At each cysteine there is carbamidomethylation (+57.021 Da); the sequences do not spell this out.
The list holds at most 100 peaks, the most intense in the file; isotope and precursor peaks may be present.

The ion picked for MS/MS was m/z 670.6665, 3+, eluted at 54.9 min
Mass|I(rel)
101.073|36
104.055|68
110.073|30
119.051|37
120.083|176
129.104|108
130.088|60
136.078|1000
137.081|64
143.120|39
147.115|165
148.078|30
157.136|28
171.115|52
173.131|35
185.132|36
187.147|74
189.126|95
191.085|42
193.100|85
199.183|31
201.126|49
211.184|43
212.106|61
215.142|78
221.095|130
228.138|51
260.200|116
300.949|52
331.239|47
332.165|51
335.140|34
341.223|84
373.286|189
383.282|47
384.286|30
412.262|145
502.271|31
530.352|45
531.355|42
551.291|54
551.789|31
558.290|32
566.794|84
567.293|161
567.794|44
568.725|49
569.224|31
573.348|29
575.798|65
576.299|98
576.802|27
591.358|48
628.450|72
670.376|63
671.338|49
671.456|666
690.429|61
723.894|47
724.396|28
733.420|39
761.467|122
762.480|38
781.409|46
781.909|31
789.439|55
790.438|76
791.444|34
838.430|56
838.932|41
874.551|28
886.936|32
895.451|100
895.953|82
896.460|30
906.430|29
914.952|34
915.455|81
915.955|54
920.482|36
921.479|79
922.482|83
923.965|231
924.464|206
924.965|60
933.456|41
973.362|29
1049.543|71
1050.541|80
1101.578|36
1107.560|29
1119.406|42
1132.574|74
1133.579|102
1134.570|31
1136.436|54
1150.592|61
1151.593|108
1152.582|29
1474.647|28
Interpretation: YGNNDDRADDIAVW[Dioxidation]LLK - highly likely
PTMs: dioxidation on W14; Elemental formula: C87H132N24O31; Calculated monoisotopic mass: 2008.9490 Da; Explained intensity: 49%; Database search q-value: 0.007; Neutral mass: 2008.978 Da; Order not shown by the fragments: D6-D10
Ions assigned: {"129.104": "y1-H2O", "130.088": "y1-NH3", "136.078": "imm Y", "137.081": "imm Y M+1", "143.120": "internal AV-CO", "147.115": "y1", "157.136": "internal IA-CO", "171.115": "internal AV", "185.132": "internal IA", "187.147": "y3++", "193.100": "a2", "221.095": "b2", "260.200": "y2", "332.165": "internal W[Dioxidation]L", "335.140": "b3", "373.286": "y3", "502.271": "internal IAVW[Dioxidation]", "568.725": "b10++", "569.224": "b10++ M+1", "573.348": "y4-H2O", "591.358": "y4", "690.429": "y5", "723.894": "y12++", "724.396": "y12++ M+1", "761.467": "y6", "781.409": "y13++", "781.909": "y13++ M+1", "838.430": "y14++", "838.932": "y14++ M+1", "874.551": "y7", "886.936": "y15-NH3++", "895.451": "y15++", "895.953": "y15++ M+1", "896.460": "y15++ M+2", "914.952": "y16-H2O++", "915.455": "y16-NH3++", "915.955": "y16-NH3++ M+1", "923.965": "y16++", "924.464": "y16++ M+1", "924.965": "y16++ M+2", "1119.406": "b10-NH3", "1136.436": "b10"}

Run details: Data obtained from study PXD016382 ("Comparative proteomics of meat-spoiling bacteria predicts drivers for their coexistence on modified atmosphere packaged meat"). The sample: material: bacterial cells; medium: meat simulation medium; time: exponential growth phase. Proteins were subjected to digestion with trypsin. Spectra were recorded on Q Exactive HF-X using HCD fragmentation.